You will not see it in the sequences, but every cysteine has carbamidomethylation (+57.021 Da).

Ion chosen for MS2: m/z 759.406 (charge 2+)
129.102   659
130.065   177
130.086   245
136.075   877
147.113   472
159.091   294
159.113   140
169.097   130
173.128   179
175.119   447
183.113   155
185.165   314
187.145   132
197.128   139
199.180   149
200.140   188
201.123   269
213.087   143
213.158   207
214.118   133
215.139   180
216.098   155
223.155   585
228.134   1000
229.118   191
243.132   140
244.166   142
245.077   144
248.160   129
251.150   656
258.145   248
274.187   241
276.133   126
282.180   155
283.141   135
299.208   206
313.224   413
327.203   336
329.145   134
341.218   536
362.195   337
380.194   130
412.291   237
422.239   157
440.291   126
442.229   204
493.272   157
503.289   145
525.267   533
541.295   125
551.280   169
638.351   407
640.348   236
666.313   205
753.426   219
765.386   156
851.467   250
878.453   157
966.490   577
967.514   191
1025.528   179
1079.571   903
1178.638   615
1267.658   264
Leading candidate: HLELFLVDEFQK, firm, 99%
Chemical formula: C72H108N16O20
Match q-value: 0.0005
Observed mass: 1516.797 Da
Assignments:
  147.11 y1
  422.24 y3
  551.28 y4
  666.31 y5
  765.39 y6
  878.45 y7
  1025.53 y8
  1267.66 y10
  251.15 b2
  380.19 b3
  493.27 b4
  640.35 b5
  753.43 b6
  967.51 b8
  129.10 y1-H2O
  130.09 y1-NH3
  258.15 y2-NH3
  223.16 a2
  503.29 LELF internal

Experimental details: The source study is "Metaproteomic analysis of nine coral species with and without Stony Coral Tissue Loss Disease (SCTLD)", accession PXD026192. Recorded for this sample: organism: Meandrina meandrites; material: coral nubbin (tissue with skeleton). Enzyme used for proteolysis: trypsin. The experiment used Orbitrap Fusion Lumos as its mass spectrometer.